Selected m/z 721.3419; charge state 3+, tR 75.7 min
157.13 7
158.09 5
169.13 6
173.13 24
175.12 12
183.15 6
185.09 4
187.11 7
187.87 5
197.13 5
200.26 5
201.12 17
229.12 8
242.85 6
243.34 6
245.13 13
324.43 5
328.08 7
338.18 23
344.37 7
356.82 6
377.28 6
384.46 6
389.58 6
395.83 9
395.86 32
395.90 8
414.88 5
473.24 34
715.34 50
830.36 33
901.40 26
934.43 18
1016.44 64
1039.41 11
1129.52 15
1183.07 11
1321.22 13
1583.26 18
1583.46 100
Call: TVTC(cam)PFIDVIDADTFEYR [99%]
PTMs: carbamidomethylation on C4
Calculated mass: 2161.0038 Da
Explained intensity: 53%
Species: Schistosoma mansoni
Observed mass: 2161.004 Da
Residues whose order the peaks leave open: T1-V2, T3-D8, T14-E16
Annotation:
ion	m/z
y1-NH3	158.09
a2	173.13
y1	175.12
b2	201.12
int(ID)	229.12
int(PF)	245.13
y2	338.18
int(PFID)	473.24
y5	715.34
y6	830.36
y7	901.40
b8	934.43
y8	1016.44
y9	1129.52

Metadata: Derived from Schistosoma mansoni. Sample conditions: material: esophageal fragment; time: adult, 45 days after mouse infection. Proteins were cut into peptides with trypsin.